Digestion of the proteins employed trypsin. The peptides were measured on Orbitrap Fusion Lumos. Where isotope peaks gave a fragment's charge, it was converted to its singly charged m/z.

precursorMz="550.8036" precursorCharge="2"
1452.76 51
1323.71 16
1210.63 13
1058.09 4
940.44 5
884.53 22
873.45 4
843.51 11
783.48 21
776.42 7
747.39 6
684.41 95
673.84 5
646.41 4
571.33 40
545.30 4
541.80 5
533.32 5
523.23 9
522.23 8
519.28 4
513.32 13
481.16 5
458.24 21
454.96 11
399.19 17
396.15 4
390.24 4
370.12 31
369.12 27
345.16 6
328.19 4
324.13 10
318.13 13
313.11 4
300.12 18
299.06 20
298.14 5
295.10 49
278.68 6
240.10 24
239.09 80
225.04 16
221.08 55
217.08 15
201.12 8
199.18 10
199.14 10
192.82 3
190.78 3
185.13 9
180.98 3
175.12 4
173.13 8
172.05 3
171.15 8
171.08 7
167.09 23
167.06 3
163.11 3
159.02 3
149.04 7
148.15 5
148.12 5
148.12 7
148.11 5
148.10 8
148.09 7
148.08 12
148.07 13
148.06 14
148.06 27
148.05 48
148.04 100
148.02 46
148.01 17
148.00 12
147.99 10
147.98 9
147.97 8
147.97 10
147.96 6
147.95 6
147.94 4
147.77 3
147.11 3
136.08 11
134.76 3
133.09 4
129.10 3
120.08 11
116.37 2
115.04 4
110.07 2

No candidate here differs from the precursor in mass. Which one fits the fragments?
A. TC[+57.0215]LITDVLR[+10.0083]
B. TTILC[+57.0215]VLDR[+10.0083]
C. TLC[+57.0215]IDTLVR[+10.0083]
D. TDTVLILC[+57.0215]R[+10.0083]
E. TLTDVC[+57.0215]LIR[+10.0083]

Answer: D

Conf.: firm, 99%
Peaks accounted for: 185.13 y1 | 345.16 y2 | 458.24 y3 | 571.33 y4 | 684.41 y5 | 783.48 y6 | 884.53 y7 | 217.08 b2 | 318.13 b3 | 300.12 b3-H2O | 399.19 b4-H2O | 541.80 parent-H2O^2